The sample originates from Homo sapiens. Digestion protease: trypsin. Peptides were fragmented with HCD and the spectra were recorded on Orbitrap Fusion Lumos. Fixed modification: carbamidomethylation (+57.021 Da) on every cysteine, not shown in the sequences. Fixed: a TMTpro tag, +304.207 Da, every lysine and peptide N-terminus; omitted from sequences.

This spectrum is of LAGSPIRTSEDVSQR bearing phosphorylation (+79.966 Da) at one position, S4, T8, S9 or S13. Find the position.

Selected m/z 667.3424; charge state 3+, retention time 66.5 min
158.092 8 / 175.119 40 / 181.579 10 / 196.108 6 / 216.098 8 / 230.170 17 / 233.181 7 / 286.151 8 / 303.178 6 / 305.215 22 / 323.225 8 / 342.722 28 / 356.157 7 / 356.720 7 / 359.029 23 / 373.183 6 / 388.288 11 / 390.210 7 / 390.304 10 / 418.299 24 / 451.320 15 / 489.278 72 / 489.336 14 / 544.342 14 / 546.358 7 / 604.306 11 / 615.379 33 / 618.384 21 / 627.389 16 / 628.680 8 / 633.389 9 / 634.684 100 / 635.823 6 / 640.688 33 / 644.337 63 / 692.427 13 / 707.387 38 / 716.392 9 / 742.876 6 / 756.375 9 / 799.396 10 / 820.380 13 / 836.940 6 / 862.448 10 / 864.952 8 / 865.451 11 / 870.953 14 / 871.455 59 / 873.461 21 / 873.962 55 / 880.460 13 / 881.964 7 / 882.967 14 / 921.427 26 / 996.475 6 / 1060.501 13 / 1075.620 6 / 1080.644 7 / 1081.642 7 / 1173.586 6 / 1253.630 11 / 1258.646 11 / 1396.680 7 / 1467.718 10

The fragment evidence, y11++ at 644.337 and y8 at 921.427, agrees with S4 but not with T8. A modification at S4 accounts for y11++ at 644.337, y7 at 820.380 and y8 at 921.427, whereas one at S9 does not. Ion(s) y4 at 489.278, y11++ at 644.337 and y8 at 921.427: match for S4, no match for S13. It is on S4, making the peptide LAGS(+79.97)PIRTSEDVSQR.

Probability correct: 0.99
Interpreted peaks:
ion	m/z
y1-NH3	158.092
y1	175.119
int SQ	216.098
y2-NH3	286.151
y2	303.178
whole tag	305.215
y3-NH3	373.183
y3	390.210
a1	390.304
b1	418.299
y4	489.278
b2	489.336
b3	546.358
y5	604.306
b4-H3PO4	615.379
precursor-H3PO4+++	634.684
y11-NH3++	635.823
y11++	644.337
b11-H3PO4++	707.387
y14-H3PO4++	742.876
b11++	756.375
y7	820.380
y8	921.427
y9-NH3	1060.501
y10-NH3	1173.586